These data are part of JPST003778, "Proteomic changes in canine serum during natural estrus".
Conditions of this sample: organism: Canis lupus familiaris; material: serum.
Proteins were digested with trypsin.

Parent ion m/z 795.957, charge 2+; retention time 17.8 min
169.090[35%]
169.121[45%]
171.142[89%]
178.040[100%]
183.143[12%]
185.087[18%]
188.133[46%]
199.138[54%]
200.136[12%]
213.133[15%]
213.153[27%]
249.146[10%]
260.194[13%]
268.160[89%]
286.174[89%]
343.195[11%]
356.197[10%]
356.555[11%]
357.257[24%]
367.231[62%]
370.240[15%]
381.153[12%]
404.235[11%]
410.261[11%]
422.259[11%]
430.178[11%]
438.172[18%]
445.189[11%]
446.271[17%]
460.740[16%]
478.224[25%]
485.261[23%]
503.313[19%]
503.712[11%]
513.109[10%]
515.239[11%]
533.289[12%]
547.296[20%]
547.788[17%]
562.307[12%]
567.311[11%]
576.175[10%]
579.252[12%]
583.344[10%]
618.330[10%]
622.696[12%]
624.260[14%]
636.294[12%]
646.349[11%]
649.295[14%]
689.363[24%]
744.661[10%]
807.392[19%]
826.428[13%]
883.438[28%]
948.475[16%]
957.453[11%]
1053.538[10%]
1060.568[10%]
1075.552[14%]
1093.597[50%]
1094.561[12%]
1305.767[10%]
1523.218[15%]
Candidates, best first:
1) VVSVLPIGHQDWLK (almost certain, 98%)
Modifications: none
Bonds covered: 7 of 13
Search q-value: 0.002
Neutral mass: 1589.899 Da
Residues whose order the peaks leave open: V1-S3, V4-L5, P6-I7, Q10-D11, L13-K14
Peak labels:
169.090[35%] <?>
169.121[45%] <?>
171.142[89%] <?>
178.040[100%] <?>
183.143[12%] <?>
185.087[18%] <?>
188.133[46%] <?>
199.138[54%] <?>
200.136[12%] <?>
213.133[15%] <?>
213.153[27%] <?>
249.146[10%] <?>
260.194[13%] <y2>
268.160[89%] <b3-18>
286.174[89%] <b3>
343.195[11%] <?>
356.197[10%] <?>
356.555[11%] <?>
357.257[24%] <?>
367.231[62%] <b4-18>
370.240[15%] <?>
381.153[12%] <int HQD>
404.235[11%] <?>
410.261[11%] <?>
422.259[11%] <?>
430.178[11%] <?>
438.172[18%] <int GHQD>
445.189[11%] <?>
446.271[17%] <y3>
460.740[16%] <?>
478.224[25%] <?>
485.261[23%] <?>
503.313[19%] <?>
503.712[11%] <?>
513.109[10%] <?>
515.239[11%] <?>
533.289[12%] <?>
547.296[20%] <y9^2>
547.788[17%] <?>
562.307[12%] <?>
567.311[11%] <?>
576.175[10%] <?>
579.252[12%] <?>
583.344[10%] <?>
618.330[10%] <?>
622.696[12%] <?>
624.260[14%] <?>
636.294[12%] <?>
646.349[11%] <?>
649.295[14%] <?>
689.363[24%] <y5>
744.661[10%] <?>
807.392[19%] <?>
826.428[13%] <y6>
883.438[28%] <y7>
948.475[16%] <?>
957.453[11%] <?>
1053.538[10%] <?>
1060.568[10%] <?>
1075.552[14%] <y9-18>
1093.597[50%] <y9>
1094.561[12%] <?>
1305.767[10%] <?>
1523.218[15%] <?>